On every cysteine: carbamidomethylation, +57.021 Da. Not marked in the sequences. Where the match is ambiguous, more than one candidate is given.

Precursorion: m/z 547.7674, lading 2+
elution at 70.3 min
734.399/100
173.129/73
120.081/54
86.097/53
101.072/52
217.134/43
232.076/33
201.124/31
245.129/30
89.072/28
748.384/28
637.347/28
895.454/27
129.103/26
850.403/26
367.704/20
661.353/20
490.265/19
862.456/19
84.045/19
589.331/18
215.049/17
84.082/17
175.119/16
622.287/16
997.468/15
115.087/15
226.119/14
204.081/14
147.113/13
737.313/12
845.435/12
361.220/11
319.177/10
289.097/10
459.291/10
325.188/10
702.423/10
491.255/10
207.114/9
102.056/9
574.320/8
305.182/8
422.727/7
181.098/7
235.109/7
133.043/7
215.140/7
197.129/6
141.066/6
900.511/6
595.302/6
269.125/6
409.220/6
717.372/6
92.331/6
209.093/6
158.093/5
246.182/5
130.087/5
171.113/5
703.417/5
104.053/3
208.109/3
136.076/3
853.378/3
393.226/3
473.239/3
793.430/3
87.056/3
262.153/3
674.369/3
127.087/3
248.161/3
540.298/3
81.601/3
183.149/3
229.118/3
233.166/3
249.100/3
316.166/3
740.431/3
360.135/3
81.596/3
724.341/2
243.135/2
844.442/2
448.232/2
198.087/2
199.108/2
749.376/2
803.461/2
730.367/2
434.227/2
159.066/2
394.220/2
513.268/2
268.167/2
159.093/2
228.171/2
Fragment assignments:
147.113	y1
248.161	y2
305.182	y3
434.227	y4
622.287	y6
737.313	y7
850.403	y8
997.468	y9
245.129	b2
473.239	b4
129.103	y1-H2O
130.087	y1-NH3
217.134	a2
84.045	imm E-H2O
84.082	imm K-NH3
86.097	imm L/I
102.056	imm E
104.053	imm M
120.081	imm F
Match: PFLDMGEGTK
Confidence in the match: confident, 99%
Modifications: none
Molecular formula: C48H75N11O16S
Monoisotopic mass: 1093.5114 Da
Precursor mass error: +8.1 ppm
Matched intensity: 29%
Backbone bonds with an ion: 8 of 9
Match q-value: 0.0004
Protein's organism: Mus musculus
Residues whose order the peaks leave open: M5-G6

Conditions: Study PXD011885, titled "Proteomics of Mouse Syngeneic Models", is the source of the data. The sample under study is from Mus musculus. The sample: strain: A20; tumor type: B cell lymphoma; extract: membrane-enriched fraction. Cleavage enzyme: trypsin. The fragmentation method was HCD, and the measurements were made on Q Exactive.